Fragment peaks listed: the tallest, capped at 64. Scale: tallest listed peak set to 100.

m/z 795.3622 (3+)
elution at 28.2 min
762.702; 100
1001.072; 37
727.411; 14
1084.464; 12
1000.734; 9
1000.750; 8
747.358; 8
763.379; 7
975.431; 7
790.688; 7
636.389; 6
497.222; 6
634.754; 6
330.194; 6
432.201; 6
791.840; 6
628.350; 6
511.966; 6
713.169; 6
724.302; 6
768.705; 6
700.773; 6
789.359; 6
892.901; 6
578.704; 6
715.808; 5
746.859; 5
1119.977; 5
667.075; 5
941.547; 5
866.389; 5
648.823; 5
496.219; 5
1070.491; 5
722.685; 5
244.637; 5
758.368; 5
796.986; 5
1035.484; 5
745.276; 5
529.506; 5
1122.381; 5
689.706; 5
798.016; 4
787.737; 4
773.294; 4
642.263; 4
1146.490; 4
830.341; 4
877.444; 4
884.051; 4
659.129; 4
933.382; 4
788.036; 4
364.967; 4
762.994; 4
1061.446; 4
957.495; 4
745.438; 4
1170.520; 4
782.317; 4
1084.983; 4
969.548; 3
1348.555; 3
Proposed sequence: RTIQEVLEEQS[Phospho]EDEDREAK (confidence 90%)
Mass error: +4.5 ppm
Bonds covered: 5 of 18
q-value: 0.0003
Organism: Homo sapiens
Order taken from the database: R1-E5, L7-E8, E9-S11, E12-D13, E14-K19
Fragment annotation: 496.219 y8(2+), 628.350 b5, 634.754 y10-18(2+), 727.411 b6, 747.358 y6, 762.702 parent-98(3+), 789.359 parent-18(3+), 941.547 a8, 969.548 b8, 1070.491 b18-98(2+)

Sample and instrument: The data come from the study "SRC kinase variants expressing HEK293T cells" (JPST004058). The sample comes from Homo sapiens. The sample: strain: HEK293T; material: cell lysate; extract: TiO2 phosphopeptide enrichment. Proteolysis was carried out with trypsin.